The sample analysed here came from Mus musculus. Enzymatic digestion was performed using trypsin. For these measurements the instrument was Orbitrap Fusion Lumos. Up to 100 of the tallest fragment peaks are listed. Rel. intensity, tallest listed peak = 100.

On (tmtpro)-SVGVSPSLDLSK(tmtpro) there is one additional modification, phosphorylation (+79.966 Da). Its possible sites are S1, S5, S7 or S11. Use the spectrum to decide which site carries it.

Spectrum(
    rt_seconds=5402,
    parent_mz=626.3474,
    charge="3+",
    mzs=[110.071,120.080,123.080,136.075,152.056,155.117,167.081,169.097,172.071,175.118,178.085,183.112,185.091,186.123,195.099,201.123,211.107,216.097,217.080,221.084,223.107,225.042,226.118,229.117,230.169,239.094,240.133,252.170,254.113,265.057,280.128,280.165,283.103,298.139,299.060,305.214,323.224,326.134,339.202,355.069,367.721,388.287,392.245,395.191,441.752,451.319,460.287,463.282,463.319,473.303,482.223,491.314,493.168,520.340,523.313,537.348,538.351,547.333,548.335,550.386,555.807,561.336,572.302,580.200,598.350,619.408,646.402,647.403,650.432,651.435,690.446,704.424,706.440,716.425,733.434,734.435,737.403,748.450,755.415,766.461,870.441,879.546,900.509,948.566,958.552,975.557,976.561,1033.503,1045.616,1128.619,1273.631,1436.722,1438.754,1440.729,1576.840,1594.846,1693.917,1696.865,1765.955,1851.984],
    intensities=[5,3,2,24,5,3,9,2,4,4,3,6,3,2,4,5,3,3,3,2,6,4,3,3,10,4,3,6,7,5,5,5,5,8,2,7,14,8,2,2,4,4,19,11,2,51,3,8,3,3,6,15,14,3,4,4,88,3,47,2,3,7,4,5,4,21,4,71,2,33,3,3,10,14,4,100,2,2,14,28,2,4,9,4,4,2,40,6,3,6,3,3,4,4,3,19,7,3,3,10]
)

A modification at S7 accounts for y7++ at 572.302 and b5 at 734.435, whereas one at S5 does not. On the basis of y2 at 538.351, y3 at 651.435 and y4 at 766.461, the site that fits is S7, not S11. Compatible with b3 at 548.335, b4 at 647.403 and b5 at 734.435: S7. Not compatible: S1. Position of the modification: S7. Written out: (tmtpro)-SVGVSPS(ph)LDLSK(tmtpro).

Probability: 0.99
Matched peaks:
167.081 internal SP-H2O
183.112 internal LS-H2O
185.091 internal SP
201.123 internal LS
229.117 internal LD
265.057 internal PS(ph)
305.214 tag ion
392.245 b1
451.319 y1
463.319 a2
473.303 b2-H2O
491.314 b2
493.168 internal PS(ph)LD
520.340 a3
523.313 y7-H3PO4++
538.351 y2
548.335 b3
572.302 y7++
619.408 a4
647.403 b4
651.435 y3
706.440 a5
716.425 b5-H2O
734.435 b5
748.450 y4-H2O
766.461 y4
879.546 y5
900.509 b7-H3PO4
948.566 y6-H3PO4
1045.616 y7-H3PO4
1128.619 b9-H3PO4